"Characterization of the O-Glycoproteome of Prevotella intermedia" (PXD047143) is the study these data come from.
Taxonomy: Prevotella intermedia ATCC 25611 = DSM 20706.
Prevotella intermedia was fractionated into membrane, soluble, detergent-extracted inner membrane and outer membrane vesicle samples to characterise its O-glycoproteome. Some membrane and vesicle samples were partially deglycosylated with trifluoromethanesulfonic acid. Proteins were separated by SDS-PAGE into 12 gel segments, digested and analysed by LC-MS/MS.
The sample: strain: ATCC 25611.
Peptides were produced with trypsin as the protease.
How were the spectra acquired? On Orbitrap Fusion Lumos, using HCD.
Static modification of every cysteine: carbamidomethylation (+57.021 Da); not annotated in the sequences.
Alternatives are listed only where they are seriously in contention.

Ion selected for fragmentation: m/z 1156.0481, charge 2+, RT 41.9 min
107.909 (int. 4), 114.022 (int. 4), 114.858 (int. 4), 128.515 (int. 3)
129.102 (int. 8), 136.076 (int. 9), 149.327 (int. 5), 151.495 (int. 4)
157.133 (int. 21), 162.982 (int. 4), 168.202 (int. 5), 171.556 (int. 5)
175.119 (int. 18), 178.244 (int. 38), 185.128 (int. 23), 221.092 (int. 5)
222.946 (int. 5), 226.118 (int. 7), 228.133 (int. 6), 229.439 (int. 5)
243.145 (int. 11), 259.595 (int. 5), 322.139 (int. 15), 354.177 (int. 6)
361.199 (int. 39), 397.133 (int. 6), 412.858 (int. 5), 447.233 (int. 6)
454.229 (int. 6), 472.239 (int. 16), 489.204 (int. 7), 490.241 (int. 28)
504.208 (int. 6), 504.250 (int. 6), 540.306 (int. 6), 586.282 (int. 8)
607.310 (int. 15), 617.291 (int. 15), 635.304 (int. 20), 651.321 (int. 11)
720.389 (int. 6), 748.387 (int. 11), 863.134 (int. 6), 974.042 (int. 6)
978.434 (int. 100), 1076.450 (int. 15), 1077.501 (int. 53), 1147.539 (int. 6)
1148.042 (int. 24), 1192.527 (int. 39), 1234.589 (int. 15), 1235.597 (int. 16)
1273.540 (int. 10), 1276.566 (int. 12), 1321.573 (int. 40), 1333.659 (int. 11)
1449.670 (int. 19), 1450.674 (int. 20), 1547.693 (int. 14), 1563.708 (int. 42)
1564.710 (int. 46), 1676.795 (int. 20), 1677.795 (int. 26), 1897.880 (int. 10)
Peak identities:
m/z 136.076: immonium Y
m/z 157.133: a2
m/z 175.119: y1
m/z 185.128: b2
m/z 221.092: internal GY
m/z 228.133: internal IN
m/z 243.145: internal NK
m/z 322.139: internal TGY
m/z 361.199: y2
m/z 454.229: b5-H2O
m/z 472.239: b5
m/z 489.204: internal PM(diox)LD
m/z 490.241: y3
m/z 607.310: a6
m/z 617.291: b6-H2O
m/z 635.304: b6
m/z 720.389: a7
m/z 748.387: b7
m/z 978.434: y7
m/z 1077.501: y8
m/z 1147.539: precursor-NH3 2+
m/z 1192.527: y9
m/z 1234.589: b11
m/z 1235.597: b11 isotope
m/z 1321.573: y10
m/z 1333.659: b12
m/z 1449.670: y11
m/z 1450.674: y11 isotope
m/z 1563.708: y12
m/z 1564.710: y12 isotope
m/z 1676.795: y13
m/z 1677.795: y13 isotope
Interpretation: ALETGYINKEDVPM(diox)LDEWR [probable]
Mods: dioxidation on M14
Chemical formula: C101H155N25O35S
Monoisotopic mass: 2310.0838 Da
Intensity explained: 73%
Bonds covered: 12 of 18
Protein's organism: Prevotella intermedia
Neutral mass: 2310.082 Da